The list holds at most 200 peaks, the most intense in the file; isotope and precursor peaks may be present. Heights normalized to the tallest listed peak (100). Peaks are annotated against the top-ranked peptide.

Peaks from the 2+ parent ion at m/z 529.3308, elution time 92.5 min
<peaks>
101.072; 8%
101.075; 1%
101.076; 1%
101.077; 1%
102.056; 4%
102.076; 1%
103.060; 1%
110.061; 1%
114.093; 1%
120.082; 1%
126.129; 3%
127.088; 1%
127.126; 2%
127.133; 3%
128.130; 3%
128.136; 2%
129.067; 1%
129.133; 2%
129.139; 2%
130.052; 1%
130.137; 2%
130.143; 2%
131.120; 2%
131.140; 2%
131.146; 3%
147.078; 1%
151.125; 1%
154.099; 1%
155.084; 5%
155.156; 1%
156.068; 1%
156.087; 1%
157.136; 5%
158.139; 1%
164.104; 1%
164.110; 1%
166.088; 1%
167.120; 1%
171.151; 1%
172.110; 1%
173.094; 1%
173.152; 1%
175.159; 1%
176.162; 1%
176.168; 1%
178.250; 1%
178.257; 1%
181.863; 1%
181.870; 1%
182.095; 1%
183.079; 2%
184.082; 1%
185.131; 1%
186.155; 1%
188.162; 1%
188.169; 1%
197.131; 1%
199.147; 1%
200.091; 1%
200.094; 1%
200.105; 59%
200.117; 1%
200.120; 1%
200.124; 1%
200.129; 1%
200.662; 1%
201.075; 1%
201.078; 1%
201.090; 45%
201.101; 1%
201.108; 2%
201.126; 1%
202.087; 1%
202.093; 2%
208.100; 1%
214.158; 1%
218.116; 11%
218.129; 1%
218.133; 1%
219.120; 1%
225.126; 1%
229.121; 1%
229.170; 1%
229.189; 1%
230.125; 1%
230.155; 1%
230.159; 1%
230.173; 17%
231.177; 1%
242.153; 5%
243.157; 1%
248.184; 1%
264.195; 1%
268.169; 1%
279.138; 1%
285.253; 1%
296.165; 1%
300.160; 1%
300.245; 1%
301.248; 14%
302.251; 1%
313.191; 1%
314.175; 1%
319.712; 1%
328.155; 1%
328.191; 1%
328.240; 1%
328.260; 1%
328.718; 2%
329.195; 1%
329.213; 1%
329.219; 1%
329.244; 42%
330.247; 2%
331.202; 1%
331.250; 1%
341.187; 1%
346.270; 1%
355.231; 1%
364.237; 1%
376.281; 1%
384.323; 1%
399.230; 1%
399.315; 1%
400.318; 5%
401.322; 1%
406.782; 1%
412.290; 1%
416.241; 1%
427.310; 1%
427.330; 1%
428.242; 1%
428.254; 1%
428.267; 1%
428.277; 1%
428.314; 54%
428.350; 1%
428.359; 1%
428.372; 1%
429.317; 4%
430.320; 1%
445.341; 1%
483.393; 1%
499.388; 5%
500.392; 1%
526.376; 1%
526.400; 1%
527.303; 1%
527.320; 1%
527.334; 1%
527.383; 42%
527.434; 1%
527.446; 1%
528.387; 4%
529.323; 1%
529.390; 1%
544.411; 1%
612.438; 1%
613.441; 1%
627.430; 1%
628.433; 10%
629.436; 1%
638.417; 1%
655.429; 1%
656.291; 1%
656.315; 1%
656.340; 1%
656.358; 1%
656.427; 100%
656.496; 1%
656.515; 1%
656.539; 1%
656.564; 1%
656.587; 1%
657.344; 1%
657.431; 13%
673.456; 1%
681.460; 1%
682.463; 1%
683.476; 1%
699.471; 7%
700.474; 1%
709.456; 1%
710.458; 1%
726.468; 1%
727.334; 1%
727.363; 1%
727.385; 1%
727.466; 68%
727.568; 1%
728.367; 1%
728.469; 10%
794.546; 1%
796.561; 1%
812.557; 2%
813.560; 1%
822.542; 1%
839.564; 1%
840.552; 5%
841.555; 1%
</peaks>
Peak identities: 101.072 is immonium Q, 102.056 is immonium E, 103.060 is immonium E+i, 126.129 is reporter ion, 127.126 is reporter ion, 127.133 is reporter ion, 128.130 is reporter ion, 128.136 is reporter ion, 129.133 is reporter ion, 129.139 is reporter ion, 130.137 is reporter ion, 130.143 is reporter ion, 131.140 is reporter ion, 131.146 is reporter ion, 157.136 is internal-AI-CO, 158.139 is internal-AI-CO+i, 171.151 is internal-VV-CO, 185.131 is internal-AI, 199.147 is internal-VV, 200.105 is y2-H2O, 201.090 is y2-NH3, 201.126 is internal-VE-CO, 214.158 is internal-IQ-CO, 218.116 is y2, 219.120 is y2+i, 229.121 is internal-VE, 230.125 is internal-VE+i, 230.173 is cleaved tag, 231.177 is cleaved tag+i, 242.153 is internal-IQ, 243.157 is internal-IQ+i, 300.160 is internal-VEA, 301.248 is a1, 302.251 is a1+i, 313.191 is y3-H2O, 314.175 is y3-NH3, 328.191 is internal-VVE, 329.244 is b1, 330.247 is b1+i, 331.202 is y3, 331.250 is b1+2i, 399.230 is internal-VVEA, 400.318 is a2, 401.322 is a2+i, 428.314 is b2, 499.388 is a3, 500.392 is a3+i, 527.383 is b3, 528.387 is b3+i, 529.390 is b3+2i, 628.433 is a4, 629.436 is a4+i, 638.417 is b4-H2O, 656.427 is b4, 699.471 is a5, 700.474 is a5+i, 709.456 is b5-H2O, 710.458 is b5-H2O+i, 727.466 is b5, 728.469 is b5+i, 812.557 is a6, 813.560 is a6+i, 822.542 is b6-H2O, 840.552 is b6, 841.555 is b6+i
Candidate peptides: {"[TMT6plex]-VVVEAIQA": 0.99}
PTMs: a TMT 6/10/11-plex tag on the N-terminus; Monoisotopic mass: 1056.6382 Da; Precursor error: +8.4 ppm; From protein: Large ribosomal subunit protein bL21 (rplU, B8FUS3); Protein positions: 96-103; Taxon: Desulfitobacterium hafniense; Observed mass: 1056.647 Da; Order not fixed by the main ion series: Q7-A8

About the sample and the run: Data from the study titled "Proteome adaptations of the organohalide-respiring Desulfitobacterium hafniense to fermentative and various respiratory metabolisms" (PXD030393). The sample analysed here came from Desulfitobacterium hafniense DCB-2. Sample conditions: strain: DCB-2; material: cells; extract: OFF-Gel peptide fraction; fraction: 01. Proteolysis: trypsin. Spectra were acquired by HCD fragmentation; the instrument was Orbitrap Fusion Lumos.